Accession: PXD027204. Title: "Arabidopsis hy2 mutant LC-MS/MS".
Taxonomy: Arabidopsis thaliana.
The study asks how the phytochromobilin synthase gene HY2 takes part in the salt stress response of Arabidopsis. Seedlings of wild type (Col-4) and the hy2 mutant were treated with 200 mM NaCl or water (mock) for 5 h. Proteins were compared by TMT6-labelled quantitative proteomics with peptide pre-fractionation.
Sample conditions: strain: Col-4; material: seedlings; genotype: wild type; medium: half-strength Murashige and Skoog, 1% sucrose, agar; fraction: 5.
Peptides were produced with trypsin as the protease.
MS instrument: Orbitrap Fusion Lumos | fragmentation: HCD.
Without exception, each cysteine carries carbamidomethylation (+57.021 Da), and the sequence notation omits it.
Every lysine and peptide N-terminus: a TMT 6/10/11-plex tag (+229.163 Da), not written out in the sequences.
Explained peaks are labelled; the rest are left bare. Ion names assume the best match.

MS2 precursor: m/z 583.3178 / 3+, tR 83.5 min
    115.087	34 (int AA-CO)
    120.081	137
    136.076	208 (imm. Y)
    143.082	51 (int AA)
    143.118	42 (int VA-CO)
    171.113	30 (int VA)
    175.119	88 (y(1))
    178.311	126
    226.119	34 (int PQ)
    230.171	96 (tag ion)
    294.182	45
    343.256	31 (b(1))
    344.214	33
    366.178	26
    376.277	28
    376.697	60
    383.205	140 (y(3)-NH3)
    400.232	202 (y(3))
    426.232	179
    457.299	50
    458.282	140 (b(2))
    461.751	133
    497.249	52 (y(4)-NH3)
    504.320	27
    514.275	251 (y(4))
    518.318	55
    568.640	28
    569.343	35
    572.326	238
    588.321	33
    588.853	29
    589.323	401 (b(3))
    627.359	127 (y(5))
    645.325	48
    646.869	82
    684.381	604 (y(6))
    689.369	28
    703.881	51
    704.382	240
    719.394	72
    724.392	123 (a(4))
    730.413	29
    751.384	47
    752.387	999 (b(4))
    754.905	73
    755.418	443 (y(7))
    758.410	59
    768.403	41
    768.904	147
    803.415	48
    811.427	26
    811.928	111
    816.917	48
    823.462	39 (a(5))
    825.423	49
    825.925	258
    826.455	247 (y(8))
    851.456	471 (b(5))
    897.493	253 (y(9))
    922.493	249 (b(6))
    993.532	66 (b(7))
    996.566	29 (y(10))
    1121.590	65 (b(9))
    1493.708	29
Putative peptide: LDMYVAAAGINPQR
Confidence in the match: 0.99
Mods: only the fixed ones | Elemental formula: C74[13C]4H127N20[15N]O22S | Intensity explained: 67% | Cleavages seen: 12 of 13 | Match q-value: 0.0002 | Observed mass: 1746.932 Da | Stretches of unproven order: P12-Q13